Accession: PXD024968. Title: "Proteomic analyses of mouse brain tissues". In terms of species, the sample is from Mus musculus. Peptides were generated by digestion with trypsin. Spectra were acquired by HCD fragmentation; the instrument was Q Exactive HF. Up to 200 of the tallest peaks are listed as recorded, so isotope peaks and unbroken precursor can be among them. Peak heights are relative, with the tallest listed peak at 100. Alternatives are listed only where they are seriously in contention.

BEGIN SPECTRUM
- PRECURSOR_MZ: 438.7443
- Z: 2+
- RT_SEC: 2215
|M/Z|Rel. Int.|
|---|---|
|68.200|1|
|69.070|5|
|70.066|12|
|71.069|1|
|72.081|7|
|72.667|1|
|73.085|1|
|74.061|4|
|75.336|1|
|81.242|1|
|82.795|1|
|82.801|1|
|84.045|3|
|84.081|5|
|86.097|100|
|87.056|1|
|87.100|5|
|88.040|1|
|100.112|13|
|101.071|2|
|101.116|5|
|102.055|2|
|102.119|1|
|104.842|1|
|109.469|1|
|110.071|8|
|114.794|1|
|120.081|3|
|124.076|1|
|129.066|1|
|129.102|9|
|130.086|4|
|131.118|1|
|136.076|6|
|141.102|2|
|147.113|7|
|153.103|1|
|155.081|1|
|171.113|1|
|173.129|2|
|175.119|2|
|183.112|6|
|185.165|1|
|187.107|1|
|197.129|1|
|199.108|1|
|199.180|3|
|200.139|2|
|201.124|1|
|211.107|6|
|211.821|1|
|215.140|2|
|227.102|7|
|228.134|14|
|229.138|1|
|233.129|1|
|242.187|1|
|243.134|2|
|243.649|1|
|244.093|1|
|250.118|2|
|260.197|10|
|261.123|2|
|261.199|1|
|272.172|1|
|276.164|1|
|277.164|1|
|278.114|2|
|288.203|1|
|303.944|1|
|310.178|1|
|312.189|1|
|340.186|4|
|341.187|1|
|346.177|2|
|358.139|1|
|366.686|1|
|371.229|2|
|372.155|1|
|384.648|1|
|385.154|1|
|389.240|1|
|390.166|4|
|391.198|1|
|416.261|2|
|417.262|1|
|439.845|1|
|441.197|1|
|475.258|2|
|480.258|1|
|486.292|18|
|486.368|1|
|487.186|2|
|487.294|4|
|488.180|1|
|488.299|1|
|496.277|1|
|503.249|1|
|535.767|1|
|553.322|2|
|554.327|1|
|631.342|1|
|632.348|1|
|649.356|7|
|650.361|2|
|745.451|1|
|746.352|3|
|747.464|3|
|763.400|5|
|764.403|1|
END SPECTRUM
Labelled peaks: 86.097 is imm L/I, 486.292 is y4, 228.134 is b2, 70.066 is imm P, 260.197 is y2, 129.102 is y1-H2O, 649.356 is y5, 147.113 is y1, 227.102 is internal PE, 136.076 is imm Y, 211.107 is b2-NH3, 84.081 is imm K-NH3, 87.100 is imm L/I isotope, 763.400 is y6, 340.186 is internal PEI, 390.166 is internal YPE, 130.086 is y1-NH3, 487.294 is y4 isotope, 84.045 is imm E-H2O, 200.139 is a2, 215.140 is internal EI-CO, 650.361 is y5 isotope, 250.118 is internal NY-CO, 371.229 is y3-H2O, 102.055 is imm E, 278.114 is internal NY, 261.123 is internal YP, 243.134 is internal EI, 242.187 is y2-H2O, 764.403 is y6 isotope, 389.240 is y3, 233.129 is internal YP-CO, 229.138 is b2 isotope, 243.649 is y4++, 631.342 is y5-H2O, 261.199 is y2 isotope, 87.056 is imm N, 71.069 is imm P isotope, 632.348 is y5-H2O isotope, 341.187 is internal PEI isotope, 503.249 is internal YPEI, 372.155 is internal YPE-H2O, 199.108 is internal PE-CO, 391.198 is b3, 488.299 is y4 2nd isotope
Proposed sequence: INYPEIK (0.99)
Calculated mass: 875.4753 Da
Precursor mass error: -1.4 ppm
Protein match: Titin (Ttn, A2ASS6)
Protein positions: 9569-9575
Order taken from the database: none